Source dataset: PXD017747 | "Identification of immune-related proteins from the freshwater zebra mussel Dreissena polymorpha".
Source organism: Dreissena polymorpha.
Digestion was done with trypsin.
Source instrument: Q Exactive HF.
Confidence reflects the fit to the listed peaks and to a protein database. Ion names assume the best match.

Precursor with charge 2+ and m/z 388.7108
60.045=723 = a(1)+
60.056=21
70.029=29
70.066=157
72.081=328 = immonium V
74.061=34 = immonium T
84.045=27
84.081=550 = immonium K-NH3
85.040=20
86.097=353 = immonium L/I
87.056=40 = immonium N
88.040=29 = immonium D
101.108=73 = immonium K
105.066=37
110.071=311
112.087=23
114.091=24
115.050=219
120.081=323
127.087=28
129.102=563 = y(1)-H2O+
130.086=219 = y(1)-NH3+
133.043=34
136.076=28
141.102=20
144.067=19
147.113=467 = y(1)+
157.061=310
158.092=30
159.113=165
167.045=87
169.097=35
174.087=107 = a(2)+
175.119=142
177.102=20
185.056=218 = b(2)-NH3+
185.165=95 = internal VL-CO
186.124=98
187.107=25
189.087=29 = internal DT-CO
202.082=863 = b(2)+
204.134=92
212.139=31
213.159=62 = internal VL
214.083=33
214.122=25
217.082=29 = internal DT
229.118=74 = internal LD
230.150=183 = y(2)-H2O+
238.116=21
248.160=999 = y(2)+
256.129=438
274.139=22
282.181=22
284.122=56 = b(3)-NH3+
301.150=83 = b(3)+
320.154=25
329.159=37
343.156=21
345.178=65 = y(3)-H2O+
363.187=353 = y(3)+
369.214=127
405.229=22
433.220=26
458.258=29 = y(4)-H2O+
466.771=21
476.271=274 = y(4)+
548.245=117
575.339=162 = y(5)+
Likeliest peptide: SNVLDTK (very high)
Mods: none; Formula: C32H57N9O13; Mass error: -0.7 ppm; Backbone bonds with an ion: 5 of 6; Measured neutral mass: 775.407 Da